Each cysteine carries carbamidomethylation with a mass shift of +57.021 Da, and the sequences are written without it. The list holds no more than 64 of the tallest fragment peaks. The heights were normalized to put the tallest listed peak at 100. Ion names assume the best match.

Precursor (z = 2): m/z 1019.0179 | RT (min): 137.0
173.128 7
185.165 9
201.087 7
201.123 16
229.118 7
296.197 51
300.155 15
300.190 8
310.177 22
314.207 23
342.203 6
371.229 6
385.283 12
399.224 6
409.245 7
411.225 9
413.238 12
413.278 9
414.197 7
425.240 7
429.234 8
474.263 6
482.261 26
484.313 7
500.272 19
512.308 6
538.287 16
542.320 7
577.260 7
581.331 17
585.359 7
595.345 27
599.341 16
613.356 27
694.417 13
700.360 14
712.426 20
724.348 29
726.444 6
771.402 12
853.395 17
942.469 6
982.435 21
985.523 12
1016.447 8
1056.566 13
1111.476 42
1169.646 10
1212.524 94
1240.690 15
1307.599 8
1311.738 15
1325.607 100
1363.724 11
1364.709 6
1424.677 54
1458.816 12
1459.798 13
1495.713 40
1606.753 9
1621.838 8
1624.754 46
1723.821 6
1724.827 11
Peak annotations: a2 at 173.13 | EA internal at 201.09 | b2 at 201.12 | VE internal at 229.12 | b3-18 at 296.20 | VEA internal at 300.16 | SLV internal at 300.19 | y2 at 310.18 | b3 at 314.21 | LVE internal at 342.20 | a4 at 385.28 | VEAV internal at 399.22 | y3 at 409.25 | LVEA internal at 413.24 | b4 at 413.28 | SLVE internal at 429.23 | y4 at 538.29 | b5 at 542.32 | a6 at 585.36 | b6-18 at 595.35 | b6 at 613.36 | b7-18 at 694.42 | b7 at 712.43 | y6 at 724.35 | y7 at 853.40 | y8 at 982.44 | y9 at 1111.48 | y10 at 1212.52 | y11-18 at 1307.60 | y11 at 1325.61 | y12 at 1424.68 | y13 at 1495.71 | y14-18 at 1606.75 | y14 at 1624.75 | y15 at 1723.82 | y15 iso1 at 1724.83
Sequence: LSLVEAVLTEEEGEEVYK
Match confidence: 0.99
Modifications: none; Elemental formula: C90H145N19O34; Calculated mass: 2036.0201 Da; Bond coverage: 14 of 17; Source protein: Lysine--tRNA ligase (lysS, O67258); Protein positions: 123-140; Protein's organism: Aquifex aeolicus

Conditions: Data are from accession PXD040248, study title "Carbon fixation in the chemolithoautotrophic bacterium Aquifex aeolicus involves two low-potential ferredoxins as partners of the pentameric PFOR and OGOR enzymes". Sample from Aquifex aeolicus. Recorded for this sample: strain: VF5; material: cells; medium: SME mineral medium with H2/CO2 and thiosulfate; time: late exponential phase; extract: soluble fraction. Digestion of the proteins employed trypsin. Recorded with HCD fragmentation (instrument: Q Exactive).